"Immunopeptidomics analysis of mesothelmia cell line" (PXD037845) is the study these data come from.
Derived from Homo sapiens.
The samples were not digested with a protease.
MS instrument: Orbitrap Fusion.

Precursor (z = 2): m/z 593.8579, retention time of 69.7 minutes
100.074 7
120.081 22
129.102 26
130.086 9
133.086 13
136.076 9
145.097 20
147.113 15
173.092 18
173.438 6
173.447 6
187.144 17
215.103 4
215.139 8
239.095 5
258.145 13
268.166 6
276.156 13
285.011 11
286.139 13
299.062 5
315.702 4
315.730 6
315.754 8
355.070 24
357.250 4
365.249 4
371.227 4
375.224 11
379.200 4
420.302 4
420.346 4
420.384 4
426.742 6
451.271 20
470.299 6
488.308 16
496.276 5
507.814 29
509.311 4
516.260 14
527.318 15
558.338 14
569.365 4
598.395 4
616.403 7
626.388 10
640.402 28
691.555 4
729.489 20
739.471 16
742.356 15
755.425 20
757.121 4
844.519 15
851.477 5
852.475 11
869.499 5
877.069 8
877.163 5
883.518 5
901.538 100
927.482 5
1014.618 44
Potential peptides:
1) ATLGDLKLVEK 0.99
PTMs: none
Theoretical neutral mass: 1185.6969 Da
Bond coverage: 10 of 10
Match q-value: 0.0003
Source protein: Coatomer subunit beta (COPB1, P53618)
Position in protein: 761-771
Protein's organism: Homo sapiens
Order not fixed by the main ion series: none
Assignments:
147.113: y(1)
276.156: y(2)
375.224: y(3)
488.308: y(4)
616.403: y(5)
729.489: y(6)
365.249: y(6)^2
844.519: y(7)
901.538: y(8)
451.271: y(8)^2
1014.618: y(9)
507.814: y(9)^2
558.338: y(10)^2
173.092: b(2)
129.102: y(1)-H2O
130.086: y(1)-NH3
258.145: y(2)-H2O
470.299: y(4)-H2O
598.395: y(5)-H2O
883.518: y(8)-H2O
268.166: b(3)-H2O
145.097: a(2)
187.144: int(TL-CO)
215.139: int(TL)
286.139: int(LGD)